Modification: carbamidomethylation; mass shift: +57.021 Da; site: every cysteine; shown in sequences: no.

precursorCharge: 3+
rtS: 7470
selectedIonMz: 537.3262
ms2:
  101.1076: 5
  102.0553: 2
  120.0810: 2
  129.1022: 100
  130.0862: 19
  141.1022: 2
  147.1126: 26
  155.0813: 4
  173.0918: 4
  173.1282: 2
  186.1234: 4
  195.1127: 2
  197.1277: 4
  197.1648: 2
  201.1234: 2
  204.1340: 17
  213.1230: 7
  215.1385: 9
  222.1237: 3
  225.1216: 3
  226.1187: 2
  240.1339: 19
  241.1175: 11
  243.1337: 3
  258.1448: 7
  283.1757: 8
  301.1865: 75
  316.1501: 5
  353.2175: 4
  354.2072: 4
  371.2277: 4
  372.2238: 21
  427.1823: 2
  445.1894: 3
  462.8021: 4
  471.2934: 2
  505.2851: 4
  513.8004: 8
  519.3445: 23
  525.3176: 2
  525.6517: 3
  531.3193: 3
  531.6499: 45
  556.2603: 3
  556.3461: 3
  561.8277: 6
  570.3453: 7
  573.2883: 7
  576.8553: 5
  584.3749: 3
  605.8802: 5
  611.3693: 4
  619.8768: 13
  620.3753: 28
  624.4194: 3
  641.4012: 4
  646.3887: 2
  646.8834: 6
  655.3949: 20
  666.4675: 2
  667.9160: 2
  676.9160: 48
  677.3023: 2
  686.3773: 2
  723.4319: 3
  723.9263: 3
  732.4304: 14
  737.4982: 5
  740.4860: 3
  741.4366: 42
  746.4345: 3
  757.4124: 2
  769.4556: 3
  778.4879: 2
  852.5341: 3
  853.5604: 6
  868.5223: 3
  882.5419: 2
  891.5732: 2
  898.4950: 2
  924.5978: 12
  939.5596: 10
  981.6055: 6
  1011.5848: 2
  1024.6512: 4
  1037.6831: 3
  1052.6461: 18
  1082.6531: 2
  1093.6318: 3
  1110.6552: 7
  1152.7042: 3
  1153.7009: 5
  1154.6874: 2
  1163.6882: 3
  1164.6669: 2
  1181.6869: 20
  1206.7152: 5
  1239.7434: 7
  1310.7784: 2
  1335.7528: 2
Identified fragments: y1 (147.1126) | y2 (204.1340) | y3 (301.1865) | y4 (372.2238) | y5 (471.2934) | y6 (584.3749) | y8 (853.5604) | y9 (924.5978) | y9^2 (462.8021) | y10 (1037.6831) | y10^2 (519.3445) | y11 (1152.7042) | y11^2 (576.8553) | y12 (1239.7434) | y12^2 (620.3753) | y13^2 (676.9160) | y14^2 (741.4366) | b2 (258.1448) | b3 (371.2277) | b5 (573.2883) | b6 (686.3773) | b7 (757.4124) | b9^2 (513.8004) | b10^2 (570.3453) | b11^2 (619.8768) | b12^2 (655.3949) | b14^2 (732.4304) | y1-H2O (129.1022) | y1-NH3 (130.0862) | y2-H2O (186.1234) | y3-H2O (283.1757) | y13-H2O^2 (667.9160) | b2-H2O (240.1339) | b2-NH3 (241.1175) | b3-H2O (353.2175) | b5-NH3 (556.2603) | b9-NH3^2 (505.2851) | b10-NH3^2 (561.8277) | b11-NH3^2 (611.3693) | b12-H2O^2 (646.3887) | b12-NH3^2 (646.8834) | b14-H2O^2 (723.4319) | a1 (101.1076) | prec-H2O^3 (531.3193) | prec-NH3^3 (531.6499) | int(PG) (155.0813) | int(LS-CO) (173.1282) | int(LS) (201.1234) | int(EL-CO) (215.1385) | int(EL-H2O) (225.1216) | int(APG) (226.1187) | int(EL) (243.1337) | int(LSD) (316.1501) | int(ELSD) (445.1894) | Imm-E (102.0553)
Peptide call: KELSDIALRIVAPGK, very high
Modifications: none | Elemental formula: C72H128N20O21 | Monoisotopic mass: 1608.9563 Da | Error: +0.3 ppm | Intensity explained: 79% | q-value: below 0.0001 | Source protein: Fructose-bisphosphate aldolase C (ALDOC, P09972) | Residues: 14-28 | Organism: Homo sapiens | Order not fixed by the main ion series: L8-R9

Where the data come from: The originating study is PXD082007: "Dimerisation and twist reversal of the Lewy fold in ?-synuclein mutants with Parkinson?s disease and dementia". The biological source of the sample is Homo sapiens. Recorded for this sample: material: brain; extract: sarkosyl-insoluble fraction; clinical group: Parkinson's disease; method: label-free LC-MS/MS, Q Exactive Plus. enzyme=trypsin. Fragmented using HCD.